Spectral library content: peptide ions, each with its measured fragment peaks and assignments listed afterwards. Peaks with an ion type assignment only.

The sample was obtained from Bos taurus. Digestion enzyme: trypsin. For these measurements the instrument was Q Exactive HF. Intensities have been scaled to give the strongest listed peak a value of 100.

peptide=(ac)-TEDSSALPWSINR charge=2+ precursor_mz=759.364
- 1043.558:14 y9
- 956.528:11 y8
- 885.492:22 y7
- 772.409:100 y6
- 615.221:25 b6-H2O
- 544.188:15 b5-H2O
- 489.275:6 y4
- 475.166:16 b4
- 388.134:20 b3
- 289.161:9 y2
- 255.097:8 b2-H2O
- 245.077:12 int ED
- 227.065:7 int ED-H2O
- 175.119:16 y1
Estimated confidence: 99%

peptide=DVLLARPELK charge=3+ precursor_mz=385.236
- 826.501:8 y7
- 713.424:12 y6
- 470.303:21 y8²⁺
- 413.756:10 y7²⁺
- 260.195:15 y2
- 215.103:10 b2
- 187.107:80 a2
- 147.112:25 y1
- 130.086:17 y1-NH3
- 129.102:19 y1-H2O
- 86.097:100 imm(L/I)
- 84.081:15 imm(K-NH3)
- 84.045:11 imm(E-H2O)
Estimated confidence: 99%